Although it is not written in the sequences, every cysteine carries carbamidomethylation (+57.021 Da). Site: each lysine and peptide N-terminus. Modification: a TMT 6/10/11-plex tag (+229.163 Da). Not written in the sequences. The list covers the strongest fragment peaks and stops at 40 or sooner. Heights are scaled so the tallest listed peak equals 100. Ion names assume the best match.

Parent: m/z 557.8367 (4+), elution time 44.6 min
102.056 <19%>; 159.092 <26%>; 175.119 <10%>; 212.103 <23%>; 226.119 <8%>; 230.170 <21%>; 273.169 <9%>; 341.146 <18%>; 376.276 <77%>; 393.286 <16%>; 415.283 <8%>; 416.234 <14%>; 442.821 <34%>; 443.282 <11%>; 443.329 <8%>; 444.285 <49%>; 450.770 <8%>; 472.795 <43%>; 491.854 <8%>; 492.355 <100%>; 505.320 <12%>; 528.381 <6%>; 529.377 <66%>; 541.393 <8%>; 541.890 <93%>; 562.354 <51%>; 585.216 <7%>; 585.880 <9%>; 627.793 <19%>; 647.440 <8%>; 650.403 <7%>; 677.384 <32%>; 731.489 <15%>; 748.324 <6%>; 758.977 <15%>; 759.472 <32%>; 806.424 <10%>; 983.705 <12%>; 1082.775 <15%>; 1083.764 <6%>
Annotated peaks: 102.056 (immonium E), 159.092 (immonium W), 212.103 (PN internal), 230.170 (cleaved tag), 273.169 (y(2)-NH3^2), 341.146 (PNE internal), 376.276 (y(1)), 393.286 (b(3)^2), 442.821 (b(4)^2), 492.355 (b(5)^2), 541.890 (b(6)^2), 562.354 (y(2)), 585.216 (PNEED internal), 647.440 (b(8)^2), 677.384 (y(3)), 806.424 (y(4)), 983.705 (b(5)), 1082.775 (b(6))
Ranked matches:
1. KVVVVVPNEEDWK (confidence 99%)
Modifications: only the fixed ones
Calculated monoisotopic mass: 2227.3185 Da
Backbone bonds with an ion: 9 of 12
Protein match: Heterogeneous nuclear ribonucleoprotein U-like protein 2 (Hnrnpul2, A6HZV0)
Taxon: Rattus norvegicus
Measured neutral mass: 2227.318 Da

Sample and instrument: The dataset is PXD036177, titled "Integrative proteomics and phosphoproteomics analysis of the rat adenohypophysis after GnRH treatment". The sample material stems from Rattus norvegicus. The protease here was trypsin. Acquired on Q Exactive HF with HCD.